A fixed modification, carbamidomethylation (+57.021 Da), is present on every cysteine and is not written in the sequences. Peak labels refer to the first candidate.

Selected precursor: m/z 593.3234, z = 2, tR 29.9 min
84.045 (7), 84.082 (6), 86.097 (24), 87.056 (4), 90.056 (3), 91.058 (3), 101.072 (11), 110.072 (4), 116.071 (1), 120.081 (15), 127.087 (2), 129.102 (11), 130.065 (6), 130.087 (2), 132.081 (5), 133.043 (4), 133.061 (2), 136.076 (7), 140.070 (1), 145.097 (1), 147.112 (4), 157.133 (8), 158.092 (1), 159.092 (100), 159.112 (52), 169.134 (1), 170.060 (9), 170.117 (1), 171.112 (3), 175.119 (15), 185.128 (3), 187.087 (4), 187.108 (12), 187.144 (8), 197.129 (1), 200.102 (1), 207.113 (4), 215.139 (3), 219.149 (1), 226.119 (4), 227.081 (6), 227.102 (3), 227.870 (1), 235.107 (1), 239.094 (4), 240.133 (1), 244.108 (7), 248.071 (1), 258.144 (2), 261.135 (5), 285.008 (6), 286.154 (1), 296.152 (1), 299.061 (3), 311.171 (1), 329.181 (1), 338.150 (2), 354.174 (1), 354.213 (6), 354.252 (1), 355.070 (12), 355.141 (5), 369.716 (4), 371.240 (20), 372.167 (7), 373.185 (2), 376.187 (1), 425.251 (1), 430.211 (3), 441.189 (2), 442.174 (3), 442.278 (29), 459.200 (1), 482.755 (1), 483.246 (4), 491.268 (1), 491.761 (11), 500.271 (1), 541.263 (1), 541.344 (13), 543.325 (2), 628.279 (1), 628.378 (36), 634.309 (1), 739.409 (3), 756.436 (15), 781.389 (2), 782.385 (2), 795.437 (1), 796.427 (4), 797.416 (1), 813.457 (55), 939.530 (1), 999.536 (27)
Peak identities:
175.119 → y1 +R
371.240 → y3 +PV
442.278 → y4 +A
541.344 → y5 +V
628.378 → y6 +S
756.436 → y7 +Q
813.457 → y8 +G
999.536 → y9 +W
500.271 → y9++
187.108 → b2 +SV
373.185 → b3 +W
430.211 → b4 +G
158.092 → y1-NH3
354.213 → y3-NH3
425.251 → y4-NH3
739.409 → y7-NH3
369.716 → y7-H2O++
796.427 → y8-NH3
491.268 → y9-H2O++
491.761 → y9-NH3++
628.279 → b6-NH3
159.112 → a2
169.134 → int. PV-CO
171.112 → int. VA
197.129 → int. PV
240.133 → int. SVA-H2O
244.108 → int. WG
258.144 → int. SVA
286.154 → int. VW
372.167 → int. WGQ
459.200 → int. WGQS
84.045 → immonium Q-NH3
101.072 → immonium Q
159.092 → immonium W
Peptide call: SVWGQSVAPVR [99%]
PTMs: none | Calculated monoisotopic mass: 1184.6302 Da | Mass error: +1.7 ppm | Bond coverage: 8 of 10 | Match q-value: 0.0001 | From protein: Lipoprotein (MXAN_6381, Q1CYL8) | Protein's organism: Myxococcus xanthus | Stretches of unproven order: S1-V2, P9-V10

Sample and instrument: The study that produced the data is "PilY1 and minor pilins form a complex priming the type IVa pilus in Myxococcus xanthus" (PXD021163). In terms of species, the sample is from Myxococcus xanthus DK 1622. Recorded for this sample: strain: DK1622 derivative. The proteins were cleaved with trypsin. The instrument used was Q Exactive.